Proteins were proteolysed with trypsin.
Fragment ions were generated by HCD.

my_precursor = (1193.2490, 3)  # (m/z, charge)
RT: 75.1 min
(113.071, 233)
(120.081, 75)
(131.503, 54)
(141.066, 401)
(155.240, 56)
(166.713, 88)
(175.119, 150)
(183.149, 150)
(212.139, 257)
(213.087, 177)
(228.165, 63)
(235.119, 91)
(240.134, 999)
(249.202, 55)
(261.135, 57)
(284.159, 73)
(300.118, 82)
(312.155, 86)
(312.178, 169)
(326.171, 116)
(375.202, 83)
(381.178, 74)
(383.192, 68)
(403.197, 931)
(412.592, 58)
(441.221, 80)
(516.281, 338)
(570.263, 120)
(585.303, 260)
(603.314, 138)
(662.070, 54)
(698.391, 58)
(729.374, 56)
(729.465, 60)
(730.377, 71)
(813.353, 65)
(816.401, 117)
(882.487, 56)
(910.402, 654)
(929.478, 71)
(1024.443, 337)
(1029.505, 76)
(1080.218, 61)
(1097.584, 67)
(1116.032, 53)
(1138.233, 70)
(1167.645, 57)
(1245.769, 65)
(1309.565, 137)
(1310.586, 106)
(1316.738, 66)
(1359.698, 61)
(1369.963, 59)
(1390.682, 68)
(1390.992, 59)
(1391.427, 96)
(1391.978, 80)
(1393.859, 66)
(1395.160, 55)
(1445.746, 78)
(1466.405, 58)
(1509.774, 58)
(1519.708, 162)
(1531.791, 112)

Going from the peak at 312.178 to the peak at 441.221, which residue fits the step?
The gap is 129.043, which matches glutamate (E), residue mass 129.043.

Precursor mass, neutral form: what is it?
First m/z − 1.00728, then × 3: 3576.725 Da.

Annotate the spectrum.
113.071 a1; 120.081 F immonium; 141.066 b1; 175.119 y1; 212.139 a2; 213.087 int(PD); 235.119 int(PH); 240.134 b2; 300.118 int(SPD); 312.155 int(PDV); 312.178 y2; 326.171 int(PID); 375.202 a3; 383.192 int(PIDG); 403.197 b3; 441.221 y3; 516.281 b4; 570.263 y4; 585.303 b5-H2O; 603.314 b5; 698.391 b6-H2O; 729.374 int(PHFLYA); 813.353 y6; 910.402 y7; 1024.443 y8; 1097.584 b9; 1309.565 y11; 1519.708 y13; 1531.791 b13

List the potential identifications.
(+43.01)-PVYISLPHFLYASPDVSEPIDGLNPNEEEHR 0.99

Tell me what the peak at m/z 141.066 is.
Peak m/z 141.066 -> b1: the first residue (P), charge 1+.

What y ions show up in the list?
y1, y2, y3, y4, y6, y7, y8, y11 and y13.

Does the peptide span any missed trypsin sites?
Zero.